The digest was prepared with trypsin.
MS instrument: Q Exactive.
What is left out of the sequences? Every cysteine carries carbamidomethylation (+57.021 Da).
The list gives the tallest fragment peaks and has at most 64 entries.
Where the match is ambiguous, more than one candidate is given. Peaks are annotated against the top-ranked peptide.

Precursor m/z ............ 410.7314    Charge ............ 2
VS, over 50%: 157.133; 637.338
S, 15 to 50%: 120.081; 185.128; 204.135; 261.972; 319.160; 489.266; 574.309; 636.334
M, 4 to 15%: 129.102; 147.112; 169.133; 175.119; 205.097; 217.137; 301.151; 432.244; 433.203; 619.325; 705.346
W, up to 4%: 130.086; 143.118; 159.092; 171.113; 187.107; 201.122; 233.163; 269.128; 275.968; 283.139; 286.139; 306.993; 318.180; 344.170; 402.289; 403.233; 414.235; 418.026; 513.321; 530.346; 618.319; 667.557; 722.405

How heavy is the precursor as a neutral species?
In daltons, 819.448, from (m/z − 1.00728) × 2.

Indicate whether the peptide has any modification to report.
Yes. Reportable: deamidation on N6.

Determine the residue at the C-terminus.
Lysine (K).

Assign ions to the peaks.
- y1, 147.112
- y2, 204.135
- y3, 319.160
- y4, 432.244
- y5, 489.266
- y6, 636.334
- b2, 185.128
- y1-18, 129.102
- y1-17, 130.086
- y2-17, 187.107
- y3-18, 301.151
- y4-18, 414.235
- a2, 157.133
- internal-GI-28, 143.118
- internal-GI, 171.113
- internal-FG, 205.097
- internal-GIN(+0.98), 286.139
- internal-IFG, 318.180
- Imm-F, 120.081

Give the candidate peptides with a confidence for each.
AIFGIN(+0.98)GK - near certain, 99%

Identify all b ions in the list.
b2.

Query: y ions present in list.
y1, y2, y3, y4, y5 and y6.